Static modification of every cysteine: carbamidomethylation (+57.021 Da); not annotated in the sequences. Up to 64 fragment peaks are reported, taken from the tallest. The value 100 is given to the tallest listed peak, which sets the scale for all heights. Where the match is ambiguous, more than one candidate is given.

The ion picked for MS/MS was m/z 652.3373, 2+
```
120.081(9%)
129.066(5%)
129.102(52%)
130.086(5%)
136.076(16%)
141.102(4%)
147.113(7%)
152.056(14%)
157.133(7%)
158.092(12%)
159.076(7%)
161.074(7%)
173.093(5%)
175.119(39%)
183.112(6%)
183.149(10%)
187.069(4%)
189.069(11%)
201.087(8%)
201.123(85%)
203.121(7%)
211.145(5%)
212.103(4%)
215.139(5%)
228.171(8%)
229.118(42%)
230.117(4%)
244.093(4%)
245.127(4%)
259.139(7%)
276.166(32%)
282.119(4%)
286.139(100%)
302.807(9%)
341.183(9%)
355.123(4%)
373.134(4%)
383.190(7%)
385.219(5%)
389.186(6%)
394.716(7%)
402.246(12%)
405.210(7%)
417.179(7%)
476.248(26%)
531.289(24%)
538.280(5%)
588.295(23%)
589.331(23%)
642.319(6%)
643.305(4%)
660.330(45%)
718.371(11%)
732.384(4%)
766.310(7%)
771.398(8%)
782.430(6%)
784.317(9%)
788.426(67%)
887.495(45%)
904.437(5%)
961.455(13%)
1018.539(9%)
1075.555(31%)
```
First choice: DLGMVKEENLR
ID confidence: 0.99
Molecular formula: C54H94N16O19S
Theoretical neutral mass: 1302.6602 Da
Bonds covered: 8 of 10
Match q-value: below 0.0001
Species: Proteus mirabilis
Neutral mass: 1302.660 Da
Order not fixed by the main ion series: D1-L2, N9-L10
Assigned peaks: 286.139 (b3), 201.123 (a2), 788.426 (y6), 660.330 (y5), 887.495 (y7), 229.118 (b2), 175.119 (y1), 1075.555 (y9), 531.289 (y4), 158.092 (y1-NH3), 402.246 (y3), 189.069 (internal GM), 1018.539 (y8), 771.398 (y6-NH3), 228.171 (internal VK), 417.179 (b4), 394.716 (y6++), 161.074 (internal GM-CO), 642.319 (y5-H2O), 389.186 (a4), 538.280 (y9++), 385.219 (y3-NH3), 244.093 (internal EN), 643.305 (y5-NH3), 355.123 (internal EEN-H2O), 373.134 (internal EEN)
Likely co-fragmented peptide: AGTADSHGSPLGDAEIAETR/3 at m/z 652.31, with 129.066 (b2), 276.166 (y2), 405.210 (y3), 476.248 (y4), 589.331 (y5), 718.371 (y6), 784.317 (b9), 904.437 (y8), 961.455 (y9)

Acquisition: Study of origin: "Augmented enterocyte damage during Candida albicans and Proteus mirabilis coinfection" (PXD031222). Organisms in this study: Candida albicans and Proteus mirabilis HI4320. Experimental condition: strain: HI4320; medium: KBM cell culture medium; treatment: none (unconditioned medium); time: 5 h. Digestion protease: trypsin. What were the spectra measured on? Q Exactive HF.